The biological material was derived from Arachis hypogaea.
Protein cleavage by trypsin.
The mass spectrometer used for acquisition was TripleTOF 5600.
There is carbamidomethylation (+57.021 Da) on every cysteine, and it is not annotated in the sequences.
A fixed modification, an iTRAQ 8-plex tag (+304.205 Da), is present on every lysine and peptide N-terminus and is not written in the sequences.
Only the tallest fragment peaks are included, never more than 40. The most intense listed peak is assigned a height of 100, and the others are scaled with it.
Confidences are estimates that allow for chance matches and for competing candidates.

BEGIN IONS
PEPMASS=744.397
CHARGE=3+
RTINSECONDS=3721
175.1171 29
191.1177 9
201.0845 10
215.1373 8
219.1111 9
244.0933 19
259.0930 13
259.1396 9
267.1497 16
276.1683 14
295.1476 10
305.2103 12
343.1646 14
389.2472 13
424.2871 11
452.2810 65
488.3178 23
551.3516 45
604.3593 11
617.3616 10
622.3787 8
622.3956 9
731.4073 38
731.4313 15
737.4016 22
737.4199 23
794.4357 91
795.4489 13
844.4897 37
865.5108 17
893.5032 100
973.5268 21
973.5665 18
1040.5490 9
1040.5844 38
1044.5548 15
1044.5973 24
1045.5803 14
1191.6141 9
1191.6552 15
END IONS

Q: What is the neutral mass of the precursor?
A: Mass (neutral) 2230.169 Da, computed as (m/z − 1.00728) × 3.

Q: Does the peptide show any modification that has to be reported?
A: No reportable modification.

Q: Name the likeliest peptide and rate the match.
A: FVADGVFFAELNEVLTR
Reliability: 99%

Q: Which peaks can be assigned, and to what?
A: 893.50 -> b6, 794.44 -> b5, 452.28 -> b1, 551.35 -> b2, 1040.58 -> b7, 731.41 -> y6, 844.49 -> y7, 175.12 -> y1, 488.32 -> y4, 737.42 -> b4, 973.53 -> y8, 244.09 -> int. NE, 865.51 -> a6, 1191.66 -> y10, 1044.55 -> y9, 276.17 -> y2, 389.25 -> y3, 305.21 -> tag ion, 424.29 -> a1, 617.36 -> y5, 259.14 -> y2-17, 219.11 -> int. FA, 191.12 -> int. FA-28, 215.14 -> int. LT, 622.38 -> b3

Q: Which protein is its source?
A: 40S ribosomal protein S3 (Ahy_A01g001693, A0A0A6ZDX8), residues 12 to 28 (shared; other genes: 2).